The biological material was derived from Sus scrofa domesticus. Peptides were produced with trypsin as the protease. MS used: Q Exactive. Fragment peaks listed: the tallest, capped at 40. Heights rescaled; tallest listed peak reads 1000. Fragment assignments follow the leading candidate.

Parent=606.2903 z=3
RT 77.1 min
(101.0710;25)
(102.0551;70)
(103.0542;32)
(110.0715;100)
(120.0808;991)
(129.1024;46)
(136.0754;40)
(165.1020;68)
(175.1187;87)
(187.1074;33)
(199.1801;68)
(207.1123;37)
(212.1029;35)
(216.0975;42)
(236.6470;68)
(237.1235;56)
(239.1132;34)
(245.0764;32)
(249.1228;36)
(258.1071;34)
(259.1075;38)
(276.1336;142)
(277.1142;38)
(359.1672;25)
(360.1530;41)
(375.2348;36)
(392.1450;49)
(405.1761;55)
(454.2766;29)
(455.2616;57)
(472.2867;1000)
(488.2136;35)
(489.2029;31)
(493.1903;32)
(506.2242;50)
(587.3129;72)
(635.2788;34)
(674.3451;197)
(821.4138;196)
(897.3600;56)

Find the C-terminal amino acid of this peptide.
Arginine, R.

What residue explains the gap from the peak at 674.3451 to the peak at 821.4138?
The separation is 147.0687, consistent with phenylalanine (F) at residue mass 147.0684.

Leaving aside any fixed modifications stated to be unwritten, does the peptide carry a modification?
None.

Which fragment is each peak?
y1 +R (175.1187), y3 +SL (375.2348), y4 +P (472.2867), y4²⁺ (236.6470), y5 +D (587.3129), y6 +S (674.3451), y7 +F (821.4138), b2 +FQ (276.1336), b3 +E (405.1761), b4 +T (506.2242), b7 +FED (897.3600), y4-H2O (454.2766), y4-NH3 (455.2616), b2-NH3 (259.1075), b4-H2O (488.2136), b5-H2O (635.2788), internal-ED (245.0764), internal-TF (249.1228), internal-QE (258.1071), internal-FED (392.1450), internal-TFED (493.1903), imm(Q) (101.0710), imm(E) (102.0551), imm(F) (120.0808)

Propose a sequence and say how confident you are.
{"FQETFEDVFSDPSLR": "90%"}